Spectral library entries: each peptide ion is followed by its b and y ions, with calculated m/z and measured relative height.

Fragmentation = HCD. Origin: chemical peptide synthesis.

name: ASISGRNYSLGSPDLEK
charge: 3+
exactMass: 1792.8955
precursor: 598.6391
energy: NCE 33
masses: [147.113,159.076,272.160,276.155,301.163,344.679,359.193,389.239,416.214,425.214,468.730,504.266,572.315,601.319,686.358,688.351,689.852,718.362,745.373,761.878,818.420,849.421,858.457,861.936,936.453,945.489,1049.537,1106.559,1222.595]
heights: [22,21,2,19,13,2,5,25,2,3,2,6,3,53,9,17,2,24,69,100,32,6,23,13,18,10,2,1,1]
assignment: ["y1","b2","b3","y2","y5(2+)","y6(2+)","b4","y3","b5","b8(2+)","b9(2+)","y4","b6","y5","b7","y6","y12(2+)","y13(2+)","y7","y14(2+)","y15(2+)","b8","y8","y16(2+)","b9","y9","b10","b11","y11"]

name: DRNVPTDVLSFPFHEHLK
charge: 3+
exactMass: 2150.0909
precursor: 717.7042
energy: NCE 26
masses: [147.113,260.197,397.256,399.691,449.225,454.243,485.247,505.767,526.298,527.777,549.283,571.293,627.835,663.357,677.369,683.347,798.374,810.426,813.407,833.933,877.928,897.442,907.478,946.458,1003.000,1010.527,1054.547,1097.559,1141.579,1244.627,1254.663]
heights: [10,7,7,17,37,47,19,15,8,18,19,15,10,10,11,6,52,10,3,3,8,47,100,15,9,10,13,16,34,15,7]
assignment: ["y1","y2","y3","b7(2+)","b8(2+)","y7(2+)","b4","b9(2+)","y4","y8(2+)","b10(2+)","y9(2+)","y10(2+)","y5","y11(2+)","b6","b7","y6","b14(2+)","y14(2+)","b15(2+)","b8","y7","b16(2+)","b17(2+)","b9","y8","b10","y9","b11","y10"]

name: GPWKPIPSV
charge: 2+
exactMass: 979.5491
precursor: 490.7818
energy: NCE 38
masses: [118.086,155.081,205.118,283.658,302.171,341.161,388.726,415.255,462.271,469.256,512.308,566.309,640.403,679.393,826.482,863.477]
heights: [22,56,29,4,100,53,3,1,1,22,6,23,11,53,5,3]
assignment: ["y1","b2","y2","b5(2+)","y3","b3","b7(2+)","y4","y8(2+)","b4","y5","b5","y6","b6","y7","b8"]

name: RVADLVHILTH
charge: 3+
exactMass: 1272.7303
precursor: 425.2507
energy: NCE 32
masses: [156.077,257.124,310.679,327.214,360.214,370.208,396.230,416.756,442.241,452.772,483.293,509.314,555.325,559.838,620.352,654.393,719.420,791.452]
heights: [69,28,32,4,2,20,40,1,100,8,20,2,66,1,12,70,1,9]
assignment: ["y1","y2","y5(2+)","b3","y6(2+)","y3","b7(2+)","y7(2+)","b4","b8(2+)","y4","b9(2+)","b5","b10(2+)","y5","b6","y6","b7"]

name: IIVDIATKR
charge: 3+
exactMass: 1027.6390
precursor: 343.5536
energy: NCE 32
masses: [175.119,227.175,238.153,294.695,303.214,352.208,401.743,404.262,441.271,475.299,588.383,703.410,802.478]
heights: [33,7,4,9,7,8,4,26,2,78,55,100,17]
assignment: ["y1","b2","y4(2+)","y5(2+)","y2","y6(2+)","y7(2+)","y3","b4","y4","y5","y6","y7"]

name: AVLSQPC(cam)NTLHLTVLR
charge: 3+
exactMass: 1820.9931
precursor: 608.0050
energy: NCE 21
masses: [171.113,175.119,284.197,371.229,499.287,613.837,662.364,718.372,726.393,738.462,769.909,826.451,1323.720]
heights: [20,1,13,6,8,2,100,7,9,1,49,37,1]
assignment: ["b2","y1","b3","b4","b5","y10(2+)","y11(2+)","b13(2+)","y12(2+)","y6","y13(2+)","y14(2+)","y11"]

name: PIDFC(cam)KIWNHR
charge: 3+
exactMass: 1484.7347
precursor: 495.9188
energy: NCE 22
masses: [175.119,211.144,306.654,312.178,326.171,363.196,381.186,426.221,437.728,473.239,507.259,530.768,580.793,612.300,633.270,638.306,656.319,694.848,725.384,761.365]
heights: [3,14,1,2,5,6,2,4,5,1,5,1,10,14,2,100,2,28,4,4]
assignment: ["y1","b2","y4(2+)","y2","b3","y5(2+)","b6(2+)","y3","b7(2+)","b4","y7(2+)","b8(2+)","y8(2+)","y4","b5","y9(2+)","b10(2+)","y10(2+)","y5","b6"]

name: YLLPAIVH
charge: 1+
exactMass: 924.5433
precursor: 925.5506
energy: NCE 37
masses: [156.077,255.145,277.155,368.229,390.239,439.266,487.292,536.319,558.329,649.403]
heights: [100,59,78,11,11,5,5,22,15,2]
assignment: ["y1","y2","b2","y3","b3","y4","b4","y5","b5","y6"]

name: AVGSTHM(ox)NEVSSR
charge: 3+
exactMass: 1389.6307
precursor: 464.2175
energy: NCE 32
masses: [171.113,175.119,228.134,262.151,349.183,448.251,488.219,538.743,565.251,577.294,582.259,610.770,660.304,691.337,838.372,975.431]
heights: [33,8,2,4,23,21,38,17,6,9,8,100,6,32,24,4]
assignment: ["b2","y1","b3","y2","y3","y4","y8(2+)","y9(2+)","b11(2+)","y5","y10(2+)","y11(2+)","y12(2+)","y6","y7","y8"]

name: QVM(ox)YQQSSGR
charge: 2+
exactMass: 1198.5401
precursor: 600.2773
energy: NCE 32
masses: [175.119,228.134,232.140,319.172,375.170,406.204,413.196,486.714,534.263,536.248,538.233,662.322,825.385,972.420,1071.489]
heights: [7,18,9,19,9,54,3,9,71,3,4,68,100,50,3]
assignment: ["y1","b2","y2","y3","b3","y4","y7(2+)","y8(2+)","y5","y9(2+)","b4","y6","y7","y8","y9"]

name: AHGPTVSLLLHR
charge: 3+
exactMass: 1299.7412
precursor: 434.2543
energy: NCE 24
masses: [175.119,209.103,213.135,266.125,269.677,312.178,325.666,326.219,369.735,382.208,425.262,464.225,518.319,538.346,546.830,563.294,650.326,651.430,738.462,763.410,876.494,938.578]
heights: [20,41,12,6,29,34,7,6,19,4,98,12,12,100,49,23,35,24,44,32,15,4]
assignment: ["y1","b2","y3(2+)","b3","y4(2+)","y2","b7(2+)","y5(2+)","y6(2+)","b8(2+)","y3","b5","y9(2+)","y4","y10(2+)","b6","b7","y5","y6","b8","b9","y8"]

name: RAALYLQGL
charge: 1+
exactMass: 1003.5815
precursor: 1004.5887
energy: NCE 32
masses: [317.182,412.267,575.330,688.414,816.473,873.494]
heights: [45,52,81,93,74,100]
assignment: ["y3","b4","b5","b6","b7","b8"]

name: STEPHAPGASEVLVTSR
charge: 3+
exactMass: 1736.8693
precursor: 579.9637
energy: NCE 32
masses: [175.119,189.087,231.637,262.151,288.179,318.130,363.199,424.698,462.267,468.215,532.736,552.241,558.306,575.351,582.270,623.278,662.354,674.420,710.881,777.353,803.462,848.390,890.494,935.422,1064.464,1115.605,1163.533,1186.643,1276.617]
heights: [8,10,1,8,2,2,42,2,91,3,12,5,4,100,3,28,2,36,2,3,8,15,5,10,46,8,16,3,2]
assignment: ["y1","b2","y4(2+)","y2","y5(2+)","b3","y3","b9(2+)","y4","b10(2+)","b11(2+)","b5","y11(2+)","y5","b12(2+)","b6","y13(2+)","y6","y14(2+)","b8","y7","b9","y8","b10","b11","y11","b12","y12","b13"]